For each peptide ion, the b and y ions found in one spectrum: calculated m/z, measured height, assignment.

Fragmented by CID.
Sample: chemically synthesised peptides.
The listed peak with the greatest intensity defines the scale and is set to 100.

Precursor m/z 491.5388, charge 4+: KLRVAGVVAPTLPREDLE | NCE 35
1. 1092.689 = 1% [b11]
2. 1069.552 = 1% [y9]
3. 972.500 = 1% [y8]
4. 918.023 = 1% [y17++]
5. 908.544 = 1% [b17++]
6. 894.588 = 4% [b9]
7. 871.452 = 2% [y7]
8. 861.481 = 1% [y16++]
9. 852.002 = 8% [b16++]
10. 823.551 = 2% [b8]
11. 794.488 = 1% [b15++]
12. 783.430 = 1% [y15++]
13. 758.368 = 100% [y6]
14. 724.483 = 1% [b7]
15. 698.378 = 1% [y13++]
16. 661.315 = 2% [y5]
17. 625.414 = 1% [b6]
18. 620.333 = 1% [y11++]
19. 612.351 = 3% [y17+++]
20. 603.390 = 63% [b12++]
21. 568.393 = 71% [b5]
22. 546.848 = 55% [b11++]
23. 535.280 = 3% [y9++]
24. 529.995 = 6% [b15+++]
25. 505.214 = 1% [y4]
26. 497.356 = 2% [b4]
27. 496.324 = 1% [b10++]
28. 486.980 = 1% [b14+++]
29. 486.753 = 1% [y8++]
30. 447.798 = 22% [b9++]
31. 436.230 = 9% [y7++]
32. 412.279 = 3% [b8++]
33. 402.596 = 8% [b12+++]
34. 398.287 = 2% [b3]
35. 379.688 = 97% [y6++]
36. 376.171 = 1% [y3]
37. 364.901 = 8% [b11+++]
38. 362.745 = 1% [b7++]
39. 331.219 = 1% [b10+++]
40. 313.211 = 1% [b6++]
41. 284.700 = 1% [b5++]
42. 275.189 = 1% [b8+++]
43. 261.145 = 5% [y2]
44. 249.182 = 1% [b4++]
45. 242.186 = 1% [b2]
46. 242.166 = 1% [b7+++]
47. 209.143 = 1% [b6+++]
48. 148.060 = 19% [y1]

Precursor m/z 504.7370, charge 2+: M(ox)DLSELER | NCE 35
1. 861.431 = 7% [y7]
2. 834.355 = 4% [b7]
3. 746.404 = 38% [y6]
4. 705.312 = 3% [b6]
5. 633.320 = 100% [y5]
6. 592.228 = 3% [b5]
7. 546.288 = 24% [y4]
8. 463.186 = 17% [b4]
9. 431.219 = 1% [y7++]
10. 417.246 = 23% [y3]
11. 376.154 = 58% [b3]
12. 373.706 = 1% [y6++]
13. 317.164 = 1% [y5++]
14. 304.162 = 13% [y2]
15. 263.070 = 29% [b2]
16. 175.119 = 6% [y1]

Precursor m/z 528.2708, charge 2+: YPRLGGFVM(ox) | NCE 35
1. 892.471 = 5% [y8]
2. 890.488 = 100% [b8]
3. 795.418 = 8% [y7]
4. 791.420 = 33% [b7]
5. 644.352 = 5% [b6]
6. 639.317 = 6% [y6]
7. 587.330 = 4% [b5]
8. 469.212 = 4% [y4]
9. 446.739 = 21% [y8++]
10. 445.748 = 13% [b8++]
11. 417.224 = 9% [b3]
12. 412.190 = 4% [y3]
13. 398.213 = 1% [y7++]
14. 396.214 = 4% [b7++]
15. 322.679 = 1% [b6++]
16. 294.169 = 1% [b5++]
17. 265.122 = 19% [y2]
18. 261.123 = 3% [b2]
19. 166.053 = 29% [y1]

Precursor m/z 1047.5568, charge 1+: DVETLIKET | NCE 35
1. 932.530 = 9% [y8]
2. 928.499 = 100% [b8]
3. 833.461 = 4% [y7]
4. 799.456 = 3% [b7]
5. 704.419 = 9% [y6]
6. 671.361 = 34% [b6]
7. 603.371 = 2% [y5]
8. 558.277 = 25% [b5]
9. 490.287 = 7% [y4]
10. 445.193 = 5% [b4]
11. 377.203 = 9% [y3]
12. 344.145 = 2% [b3]

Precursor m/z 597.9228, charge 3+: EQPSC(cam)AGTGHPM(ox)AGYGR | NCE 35
1. 1025.411 = 1% [b10]
2. 961.431 = 1% [y9]
3. 904.409 = 1% [y8]
4. 888.352 = 1% [b9]
5. 831.330 = 1% [b8]
6. 809.325 = 1% [b16++]
7. 780.814 = 1% [b15++]
8. 767.830 = 100% [y15++]
9. 730.282 = 1% [b7]
10. 719.304 = 3% [y14++]
11. 675.788 = 9% [y13++]
12. 673.261 = 1% [b6]
13. 670.298 = 1% [y6]
14. 635.253 = 1% [b12++]
15. 602.224 = 1% [b5]
16. 595.772 = 1% [y12++]
17. 561.735 = 4% [b11++]
18. 560.254 = 22% [y11++]
19. 531.743 = 3% [y10++]
20. 523.262 = 1% [y5]
21. 481.219 = 8% [y9++]
22. 452.708 = 2% [y8++]
23. 442.193 = 1% [b4]
24. 395.204 = 1% [y3]
25. 384.179 = 2% [y7++]
26. 355.161 = 1% [b3]
27. 262.135 = 1% [y5++]
28. 258.108 = 7% [b2]
29. 232.140 = 1% [y2]
30. 226.616 = 1% [y4++]
31. 198.106 = 1% [y3++]
32. 175.119 = 1% [y1]

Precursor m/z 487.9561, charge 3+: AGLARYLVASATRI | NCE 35
1. 1002.573 = 1% [b10]
2. 993.573 = 1% [y9]
3. 915.541 = 6% [b9]
4. 844.504 = 36% [b8]
5. 830.509 = 1% [y8]
6. 745.436 = 29% [b7]
7. 717.425 = 16% [y7]
8. 695.912 = 2% [y13++]
9. 665.883 = 100% [b13++]
10. 632.352 = 4% [b6]
11. 618.357 = 73% [y6]
12. 610.859 = 5% [y11++]
13. 587.833 = 15% [b12++]
14. 575.341 = 3% [y10++]
15. 547.320 = 80% [y5]
16. 537.309 = 32% [b11++]
17. 501.790 = 27% [b10++]
18. 497.290 = 1% [y9++]
19. 469.288 = 7% [b5]
20. 460.288 = 50% [y4]
21. 458.274 = 79% [b9++]
22. 422.756 = 91% [b8++]
23. 415.758 = 1% [y8++]
24. 389.251 = 54% [y3]
25. 373.221 = 35% [b7++]
26. 359.216 = 56% [y7++]
27. 316.679 = 1% [b6++]
28. 313.187 = 1% [b4]
29. 309.682 = 30% [y6++]
30. 288.203 = 8% [y2]
31. 274.164 = 8% [y5++]
32. 242.150 = 2% [b3]
33. 235.148 = 1% [b5++]
34. 230.648 = 1% [y4++]

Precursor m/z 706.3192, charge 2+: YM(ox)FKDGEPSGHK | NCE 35
1. 1265.526 = 13% [b11]
2. 1248.568 = 3% [y11]
3. 1128.467 = 6% [b10]
4. 1101.532 = 60% [y10]
5. 1071.445 = 4% [b9]
6. 984.413 = 2% [b8]
7. 954.464 = 26% [y9]
8. 887.360 = 59% [b7]
9. 826.369 = 77% [y8]
10. 758.318 = 6% [b6]
11. 711.342 = 12% [y7]
12. 701.296 = 1% [b5]
13. 654.321 = 9% [y6]
14. 633.266 = 44% [b11++]
15. 624.788 = 19% [y11++]
16. 586.269 = 10% [b4]
17. 551.270 = 29% [y10++]
18. 536.226 = 1% [b9++]
19. 525.278 = 100% [y5]
20. 477.736 = 5% [y9++]
21. 458.174 = 26% [b3]
22. 444.184 = 1% [b7++]
23. 428.225 = 6% [y4]
24. 379.663 = 7% [b6++]
25. 356.175 = 1% [y7++]
26. 341.193 = 4% [y3]
27. 311.106 = 29% [b2]
28. 284.172 = 5% [y2]

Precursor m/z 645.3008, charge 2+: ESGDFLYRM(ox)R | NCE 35
1. 1160.552 = 1% [y9]
2. 1115.483 = 3% [b9]
3. 1073.520 = 1% [y8]
4. 1016.498 = 1% [y7]
5. 968.447 = 3% [b8]
6. 901.471 = 1% [y6]
7. 812.346 = 1% [b7]
8. 754.403 = 1% [y5]
9. 649.283 = 1% [b6]
10. 580.779 = 53% [y9++]
11. 558.245 = 1% [b9++]
12. 537.263 = 4% [y8++]
13. 536.199 = 1% [b5]
14. 508.753 = 2% [y7++]
15. 484.727 = 1% [b8++]
16. 478.255 = 1% [y3]
17. 451.239 = 100% [y6++]
18. 389.130 = 1% [b4]
19. 377.705 = 1% [y5++]
20. 322.154 = 2% [y2]
21. 274.103 = 1% [b3]
22. 217.082 = 1% [b2]